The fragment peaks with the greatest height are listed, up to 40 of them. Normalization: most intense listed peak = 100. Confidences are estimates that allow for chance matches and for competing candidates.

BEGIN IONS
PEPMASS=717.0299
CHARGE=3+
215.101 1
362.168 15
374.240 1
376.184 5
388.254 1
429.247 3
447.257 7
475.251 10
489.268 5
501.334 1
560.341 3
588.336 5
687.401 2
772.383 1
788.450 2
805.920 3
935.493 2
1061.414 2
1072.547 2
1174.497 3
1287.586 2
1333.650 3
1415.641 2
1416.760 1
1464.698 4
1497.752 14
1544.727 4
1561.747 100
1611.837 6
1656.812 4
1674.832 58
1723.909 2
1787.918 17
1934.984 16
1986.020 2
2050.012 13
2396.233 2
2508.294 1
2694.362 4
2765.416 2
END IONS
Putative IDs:
1) VDFILPMNFHM(+15.99)TGELLQK [0.99]
Calculated monoisotopic mass: 2148.0748 Da | Precursor mass error: -3.2 ppm | Explained intensity: 91% | Bonds covered: 13 of 17 | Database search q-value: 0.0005 | Source protein: Serine protease inhibitor Kazal-type 8 (Spink8, Q09TK9) | Residues: 22-39 | Taxon: Mus musculus | Neutral mass: 2148.068 Da
Peak labels:
ion	m/z
y3	388.254
y4	501.334
y6	687.401
y7	788.450
y8	935.493
y9	1072.547
y11	1333.650
y12	1464.698
y13	1561.747
y14	1674.832
y15	1787.918
y16	1934.984
y17	2050.012
b2	215.101
b3	362.168
b4	475.251
b5	588.336
y13-64	1497.752
y13-17	1544.727
y13-18^2+	772.383
y14-18	1656.812
y15-64	1723.909
y17-64	1986.020
a4	447.257
a5	560.341
FIL internal	374.240
DFI internal	376.184
DFIL internal	489.268

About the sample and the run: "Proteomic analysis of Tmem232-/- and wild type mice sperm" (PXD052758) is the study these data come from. The specimen is from Mus musculus. Digest: trypsin. The instrument was timsTOF Pro. Charge deconvolution was applied to those fragments whose charge was readable.